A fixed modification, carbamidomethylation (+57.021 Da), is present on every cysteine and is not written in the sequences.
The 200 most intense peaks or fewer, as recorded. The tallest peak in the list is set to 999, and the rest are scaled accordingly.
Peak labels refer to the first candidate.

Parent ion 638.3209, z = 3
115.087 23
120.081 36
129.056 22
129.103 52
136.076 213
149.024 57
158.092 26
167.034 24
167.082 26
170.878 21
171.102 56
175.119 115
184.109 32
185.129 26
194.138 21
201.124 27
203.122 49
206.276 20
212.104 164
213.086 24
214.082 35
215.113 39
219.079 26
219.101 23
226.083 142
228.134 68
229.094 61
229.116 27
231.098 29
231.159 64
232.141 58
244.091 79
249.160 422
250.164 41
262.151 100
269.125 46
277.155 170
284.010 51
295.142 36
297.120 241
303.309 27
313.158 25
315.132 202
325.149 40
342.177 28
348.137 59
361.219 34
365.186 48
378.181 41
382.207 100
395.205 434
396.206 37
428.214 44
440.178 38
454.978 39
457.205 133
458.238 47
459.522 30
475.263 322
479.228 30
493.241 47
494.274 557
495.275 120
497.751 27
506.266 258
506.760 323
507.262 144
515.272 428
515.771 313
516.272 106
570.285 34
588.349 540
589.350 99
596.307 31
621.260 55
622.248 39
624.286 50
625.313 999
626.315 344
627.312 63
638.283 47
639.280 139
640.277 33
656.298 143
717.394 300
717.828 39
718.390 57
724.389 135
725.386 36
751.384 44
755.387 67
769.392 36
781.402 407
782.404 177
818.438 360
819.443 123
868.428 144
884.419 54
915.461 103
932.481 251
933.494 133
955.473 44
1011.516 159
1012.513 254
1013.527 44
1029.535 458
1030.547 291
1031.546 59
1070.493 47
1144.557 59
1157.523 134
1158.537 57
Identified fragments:
m/z 158.092: y1-NH3
m/z 175.119: y1
m/z 184.109: PN-CO internal
m/z 185.129: AL internal
m/z 201.124: LD-CO internal
m/z 212.104: PN internal
m/z 213.086: DP internal
m/z 226.083: b2-H2O
m/z 228.134: LN internal
m/z 229.094: NN internal
m/z 229.116: LD internal
m/z 231.098: TE internal
m/z 244.091: b2
m/z 262.151: y2
m/z 297.120: b3-H2O
m/z 315.132: b3
m/z 342.177: LNN internal
m/z 361.219: y3
m/z 428.214: b4
m/z 457.205: NNLD internal
m/z 458.238: y4-NH3
m/z 475.263: y4
m/z 506.266: y9-H2O 2+
m/z 506.760: y9-NH3 2+
m/z 507.262: y9-NH3 2+ 13C
m/z 515.272: y9 2+
m/z 515.771: y9 2+ 13C
m/z 516.272: y9 2+ 13C2
m/z 588.349: y5
m/z 589.350: y5 13C
m/z 656.298: b6
m/z 717.394: y6
m/z 751.384: b7-H2O
m/z 769.392: b7
m/z 818.438: y7
m/z 819.443: y7 13C
m/z 884.419: b8
m/z 915.461: y8-NH3
m/z 932.481: y8
m/z 1011.516: y9-H2O
m/z 1012.513: y9-NH3
m/z 1029.535: y9
m/z 1030.547: y9 13C
m/z 1031.546: y9 13C2
m/z 1144.557: y10
Peptide call: ENALNNLDPNTELNVSR, confident
Modified residues: none
Calculated monoisotopic mass: 1911.9286 Da
Mass error: +6.4 ppm
Explained intensity: 51%
Protein match: Dystrobrevin alpha (DTNA, Q9Y4J8)
Position in protein: 64-80
Order not fixed by the main ion series: E1-N2

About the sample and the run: This one is from Homo sapiens. Proteolytic enzyme: trypsin. Fragment ions were generated by HCD.